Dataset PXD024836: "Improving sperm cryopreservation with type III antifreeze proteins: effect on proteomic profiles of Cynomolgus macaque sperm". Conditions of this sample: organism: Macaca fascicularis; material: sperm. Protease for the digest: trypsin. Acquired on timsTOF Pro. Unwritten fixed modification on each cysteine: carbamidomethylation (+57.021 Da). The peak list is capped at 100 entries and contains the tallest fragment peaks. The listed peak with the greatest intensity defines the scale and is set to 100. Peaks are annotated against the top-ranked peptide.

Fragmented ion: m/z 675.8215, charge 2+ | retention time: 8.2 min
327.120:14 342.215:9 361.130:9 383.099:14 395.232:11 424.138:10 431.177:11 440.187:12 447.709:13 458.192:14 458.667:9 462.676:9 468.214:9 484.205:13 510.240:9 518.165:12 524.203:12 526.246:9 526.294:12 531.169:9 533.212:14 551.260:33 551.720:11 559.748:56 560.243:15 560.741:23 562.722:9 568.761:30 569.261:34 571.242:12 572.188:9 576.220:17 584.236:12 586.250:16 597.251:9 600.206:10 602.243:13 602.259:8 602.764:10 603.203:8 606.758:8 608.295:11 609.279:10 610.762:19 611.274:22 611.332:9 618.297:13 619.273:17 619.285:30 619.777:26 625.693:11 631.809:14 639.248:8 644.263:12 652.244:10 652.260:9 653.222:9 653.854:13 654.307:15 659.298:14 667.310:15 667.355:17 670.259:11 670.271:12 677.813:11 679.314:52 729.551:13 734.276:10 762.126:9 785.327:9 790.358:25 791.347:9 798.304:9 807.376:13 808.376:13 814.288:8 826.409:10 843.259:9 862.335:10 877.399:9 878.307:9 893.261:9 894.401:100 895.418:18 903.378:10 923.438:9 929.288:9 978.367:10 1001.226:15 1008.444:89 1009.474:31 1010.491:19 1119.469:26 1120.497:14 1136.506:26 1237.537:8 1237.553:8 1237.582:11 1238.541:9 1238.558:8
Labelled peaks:
mz,ion
551.260,y4
679.314,y5
807.376,y6
894.401,y7
447.709,y7(2+)
1008.444,y8
1136.506,y9
568.761,y9(2+)
1237.553,y10
619.285,y10(2+)
790.358,y6-NH3
877.399,y7-NH3
1119.469,y9-NH3
559.748,y9-H2O(2+)
560.243,y9-NH3(2+)
610.762,y10-NH3(2+)
526.246,b5-H2O
654.307,b6-H2O
667.310,precursor-NH3(2+)
458.192,internal QNSQ
533.212,internal QCML
569.261,y9(2+) 13C
808.376,y6 13C
1238.558,y10 13C
Candidate: ITQNSQQCMLK 99%
Modifications: only the fixed ones; Molecular formula: C54H95N17O19S2; Theoretical neutral mass: 1349.6432 Da; Mass error: -10.9 ppm; Share of listed intensity explained: 43%; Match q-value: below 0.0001; Observed mass: 1349.628 Da; Specificity: one end was not made by the enzyme; Residues whose order the peaks leave open: C8-K11